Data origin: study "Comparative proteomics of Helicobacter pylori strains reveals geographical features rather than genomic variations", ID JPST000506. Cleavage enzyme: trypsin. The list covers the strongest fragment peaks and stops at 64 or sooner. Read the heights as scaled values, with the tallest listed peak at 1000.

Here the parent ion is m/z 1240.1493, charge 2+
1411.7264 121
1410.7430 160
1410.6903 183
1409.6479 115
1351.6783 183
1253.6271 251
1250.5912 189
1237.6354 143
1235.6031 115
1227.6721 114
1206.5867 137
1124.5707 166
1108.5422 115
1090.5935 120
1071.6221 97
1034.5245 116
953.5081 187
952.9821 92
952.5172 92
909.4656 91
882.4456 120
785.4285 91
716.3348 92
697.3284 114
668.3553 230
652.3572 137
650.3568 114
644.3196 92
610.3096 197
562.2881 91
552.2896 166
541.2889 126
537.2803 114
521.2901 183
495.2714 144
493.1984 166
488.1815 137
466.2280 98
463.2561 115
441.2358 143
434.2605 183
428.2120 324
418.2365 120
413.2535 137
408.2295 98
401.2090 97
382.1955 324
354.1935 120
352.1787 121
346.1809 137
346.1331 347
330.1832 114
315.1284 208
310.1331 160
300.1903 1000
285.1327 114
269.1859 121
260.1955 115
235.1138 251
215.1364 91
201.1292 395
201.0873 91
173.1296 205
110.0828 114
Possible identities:
- SLVIYPFHLGVTEAGNLFSSSIK (prob. 90%)
Formula: C116H179N27O33
Precursor mass error: -12.8 ppm
Matched intensity: 27%
Bonds covered: 7 of 22
Organism: Helicobacter pylori
Measured neutral mass: 2478.284 Da
Order taken from the database: S1-V3, I4-V11, T12-A14, G15-L17, I22-K23
Identified fragments: 300.1903: b3, 1253.6271: y12, 668.3553: y6, 173.1296: a2, 434.2605: y4, 521.2901: y5, 552.2896: int PFHLG, 495.2714: int PFHL, 260.1955: y2, 1235.6031: y12-H2O, 650.3568: y6-H2O, 952.5172: y9